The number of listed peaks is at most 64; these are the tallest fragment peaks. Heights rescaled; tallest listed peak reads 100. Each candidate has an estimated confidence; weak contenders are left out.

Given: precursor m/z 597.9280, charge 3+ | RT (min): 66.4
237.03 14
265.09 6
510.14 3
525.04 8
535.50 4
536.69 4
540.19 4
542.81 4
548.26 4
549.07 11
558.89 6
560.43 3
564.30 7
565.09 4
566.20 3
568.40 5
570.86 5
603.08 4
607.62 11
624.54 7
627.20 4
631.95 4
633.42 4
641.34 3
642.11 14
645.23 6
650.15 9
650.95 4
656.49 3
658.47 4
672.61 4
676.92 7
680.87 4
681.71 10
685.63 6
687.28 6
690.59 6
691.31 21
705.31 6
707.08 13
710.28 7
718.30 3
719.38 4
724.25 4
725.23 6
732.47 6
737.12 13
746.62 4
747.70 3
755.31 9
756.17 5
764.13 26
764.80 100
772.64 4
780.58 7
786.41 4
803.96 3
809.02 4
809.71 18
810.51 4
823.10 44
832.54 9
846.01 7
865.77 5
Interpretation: TYDIMKRGLGM(+15.99)SC(+57.02)DE
Conf.: medium, 80%
Other possibilities: TYDIM(+15.99)KRGLGMSC(+57.02)DE (very low, 20%)
From protein: 6-phosphogluconate dehydrogenase, decarboxylating (SPBC660.16, P78812) | Species: Schizosaccharomyces pombe | Measured neutral mass: 1790.762 Da
Peak identities, assuming the first: 237.03 -> a2, 265.09 -> b2, 549.07 -> b14+++, 642.11 -> b11++, 650.15 -> y11++, 707.08 -> y12++, 755.31 -> y13-H2O++, 764.80 -> y13++, 823.10 -> b14++

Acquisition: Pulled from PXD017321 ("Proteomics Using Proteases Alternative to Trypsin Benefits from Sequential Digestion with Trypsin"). Organism: Schizosaccharomyces pombe OY26. Sample details: strain: oy26; material: whole cell lysate; extract: in-gel digest with GluC. The protease here was Glu-C. Setup: LTQ Orbitrap Elite, CID. Fragments were measured at unit resolution, so match them within 0.5 m/z.